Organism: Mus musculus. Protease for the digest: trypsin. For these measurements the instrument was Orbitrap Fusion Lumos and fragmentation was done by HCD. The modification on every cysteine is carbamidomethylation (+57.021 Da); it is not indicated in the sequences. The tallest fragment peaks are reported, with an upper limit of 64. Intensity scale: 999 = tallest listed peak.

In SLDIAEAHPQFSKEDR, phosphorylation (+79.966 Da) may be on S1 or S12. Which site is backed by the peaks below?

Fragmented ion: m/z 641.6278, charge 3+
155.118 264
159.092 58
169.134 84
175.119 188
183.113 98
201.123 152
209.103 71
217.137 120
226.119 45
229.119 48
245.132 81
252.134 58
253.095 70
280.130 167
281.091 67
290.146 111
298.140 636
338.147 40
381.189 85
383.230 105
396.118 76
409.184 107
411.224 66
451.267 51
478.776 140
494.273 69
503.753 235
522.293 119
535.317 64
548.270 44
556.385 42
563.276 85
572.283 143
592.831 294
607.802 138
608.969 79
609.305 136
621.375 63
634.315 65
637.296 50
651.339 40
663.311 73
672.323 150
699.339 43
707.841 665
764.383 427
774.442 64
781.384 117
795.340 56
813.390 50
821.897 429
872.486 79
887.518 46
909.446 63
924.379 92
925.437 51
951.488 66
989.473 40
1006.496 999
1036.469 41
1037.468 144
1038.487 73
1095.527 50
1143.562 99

On the basis of y12^2 at 707.841, y14^2 at 821.897 and y8 at 1006.496, the site that fits is S1, not S12. Modification site S1, peptide S(ph)LDIAEAHPQFSKEDR.

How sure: 99%
Assignments:
y1	175.12
b2-H3PO4	183.11
int. LD-CO	201.12
int. AH	209.10
int. PQ	226.12
int. LD	229.12
a2	253.10
b2	281.09
y2	290.15
b3-H3PO4	298.14
int. EAH	338.15
b3	396.12
int. AEAH	409.18
b4-H3PO4	411.22
y8^2	503.75
y14^3	548.27
y9-H2O^2	563.28
y9^2	572.28
y10^2	607.80
p-H3PO4^3	608.97
p-H3PO4^3+i	609.31
y5	634.32
y11-H2O^2	663.31
y11^2	672.32
y12^2	707.84
y13^2	764.38
y6	781.38
y14-NH3^2	813.39
y14^2	821.90
y7	909.45
y8-NH3	989.47
y8	1006.50
y9	1143.56